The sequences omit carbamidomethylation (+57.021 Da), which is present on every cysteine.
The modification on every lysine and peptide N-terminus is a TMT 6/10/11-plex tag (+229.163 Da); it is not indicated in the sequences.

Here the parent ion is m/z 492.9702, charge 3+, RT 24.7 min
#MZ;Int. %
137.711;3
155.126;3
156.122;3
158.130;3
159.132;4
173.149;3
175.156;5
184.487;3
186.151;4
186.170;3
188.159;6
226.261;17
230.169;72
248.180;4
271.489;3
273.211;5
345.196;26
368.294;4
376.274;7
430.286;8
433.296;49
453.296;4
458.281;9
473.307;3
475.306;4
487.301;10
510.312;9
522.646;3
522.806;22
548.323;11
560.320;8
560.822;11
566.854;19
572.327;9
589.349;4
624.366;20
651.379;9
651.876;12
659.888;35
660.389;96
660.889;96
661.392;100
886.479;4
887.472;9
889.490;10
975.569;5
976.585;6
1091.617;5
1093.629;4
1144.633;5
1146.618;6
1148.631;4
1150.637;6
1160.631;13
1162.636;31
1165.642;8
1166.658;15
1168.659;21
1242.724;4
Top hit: DLNKDGK [secure, 99%]
Chemical formula: C56[13C]12H116N13[15N]3O19; Calculated mass: 1475.8916 Da; Explained intensity: 29%; Cleavages seen: 6 of 6; Observed mass: 1475.889 Da
Peak identities:
m/z 376.274: y1+
m/z 433.296: y2+
m/z 548.323: y3+
m/z 453.296: y4++
m/z 510.312: y5++
m/z 566.854: y6++
m/z 345.196: b1+
m/z 458.281: b2+
m/z 572.327: b3+
m/z 522.806: b5++
m/z 430.286: a2+
m/z 487.301: p-NH3+++
m/z 230.169: tag ion

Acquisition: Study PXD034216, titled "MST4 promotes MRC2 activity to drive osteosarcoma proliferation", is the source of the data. Organism(s): Homo sapiens. Sample conditions: strain: SaOS-2; material: osteosarcoma cells; tmt mix: MST4 overexpression and empty vector control, three replicates each. The digesting enzyme was trypsin. Which instrument and fragmentation? Orbitrap Fusion and HCD.